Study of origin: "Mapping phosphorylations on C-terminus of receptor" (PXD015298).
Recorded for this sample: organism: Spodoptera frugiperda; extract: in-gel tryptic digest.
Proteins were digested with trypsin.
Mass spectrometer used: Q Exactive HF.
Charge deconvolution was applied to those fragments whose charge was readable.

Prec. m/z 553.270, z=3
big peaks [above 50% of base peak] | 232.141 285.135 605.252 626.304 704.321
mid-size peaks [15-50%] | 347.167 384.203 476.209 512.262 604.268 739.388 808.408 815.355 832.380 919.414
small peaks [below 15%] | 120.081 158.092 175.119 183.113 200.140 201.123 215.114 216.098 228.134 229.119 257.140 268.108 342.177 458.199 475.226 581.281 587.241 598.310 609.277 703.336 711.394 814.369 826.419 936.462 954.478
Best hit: FHVQNLSQVEQ[+0.9840]DGR
Conf.: firm
Elemental formula: C70H108N22O25
Precursor neutral mass: 1656.788 Da
Order not fixed by the main ion series: F1-H2
Fragment ions: 175.119 [y1] | 232.141 [y2] | 347.167 [y3] | 476.209 [y4] | 605.252 [y5] | 704.321 [y6] | 832.380 [y7] | 919.414 [y8] | 285.135 [b2] | 384.203 [b3] | 512.262 [b4] | 626.304 [b5] | 739.388 [b6] | 826.419 [b7] | 954.478 [b8] | 158.092 [y1-NH3] | 215.114 [y2-NH3] | 458.199 [y4-H2O] | 587.241 [y5-H2O] | 814.369 [y7-H2O] | 815.355 [y7-NH3] | 609.277 [b5-NH3] | 808.408 [b7-H2O] | 936.462 [b8-H2O] | 257.140 [a2] | 598.310 [a5] | 711.394 [a6] | 183.113 [LS-H2O internal] | 200.140 [VQ-CO internal] | 201.123 [LS internal] | 216.098 [SQ internal] | 228.134 [VQ internal] | 229.119 [VE internal] | 342.177 [VQN internal] | 120.081 [F immonium]